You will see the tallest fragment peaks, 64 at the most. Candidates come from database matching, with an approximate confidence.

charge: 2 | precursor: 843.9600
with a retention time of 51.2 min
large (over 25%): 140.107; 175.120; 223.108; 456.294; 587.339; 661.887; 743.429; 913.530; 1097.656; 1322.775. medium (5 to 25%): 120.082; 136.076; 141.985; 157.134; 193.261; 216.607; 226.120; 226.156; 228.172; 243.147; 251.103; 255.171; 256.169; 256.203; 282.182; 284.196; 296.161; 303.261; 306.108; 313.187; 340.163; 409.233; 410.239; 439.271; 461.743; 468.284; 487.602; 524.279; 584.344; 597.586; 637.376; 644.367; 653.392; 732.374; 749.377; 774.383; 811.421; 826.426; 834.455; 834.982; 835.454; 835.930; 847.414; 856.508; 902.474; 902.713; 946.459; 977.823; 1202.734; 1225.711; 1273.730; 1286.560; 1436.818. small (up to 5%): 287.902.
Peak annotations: 175.120 y1+, 456.294 y3+, 587.339 y4+, 743.429 y6+, 856.508 y7+, 913.530 y8+, 1097.656 y9+, 1225.711 y10+, 1322.775 y11+, 661.887 y11++, 1436.818 y12+, 251.103 b2+, 774.383 b6+, 439.271 y3-NH3+, 223.108 a2+, 835.454 precursor-NH3++, 226.120 internal-PQ, 282.182 internal-PK(+56.03), 313.187 internal-QK(+56.03), 340.163 internal-NPQ, 410.239 internal-PQK(+56.03), 136.076 Y immonium
Putative peptide: SYNPQK(+56.03)GIGVMPK(+56.03)R (0.90)
PTMs: propionylation on K6 and propionylation on K13 | Theoretical neutral mass: 1685.8923 Da | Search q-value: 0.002 | From protein: Coronin-2A (CORO2A, Q92828) | Protein positions: 315-328 | Protein's organism: Homo sapiens | Precursor neutral mass: 1685.905 Da | Order not shown by the fragments: S1-Y2, G9-V10, P12-K13

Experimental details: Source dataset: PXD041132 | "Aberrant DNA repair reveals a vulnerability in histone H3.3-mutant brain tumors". The sample is from Homo sapiens. Total extracts run on SDS-PAGE; histone and SNAP-H3.3 bands excised, propionylated, trypsin digested, C8 StageTip cleaned; C18 nanoLC 50-min gradient, Q Exactive HF DDA top10. Sample details: strain: U2OS; material: cells (histone gel bands from total extract). The digestion used trypsin. Spectra were acquired by HCD fragmentation; the instrument was Q Exactive HF.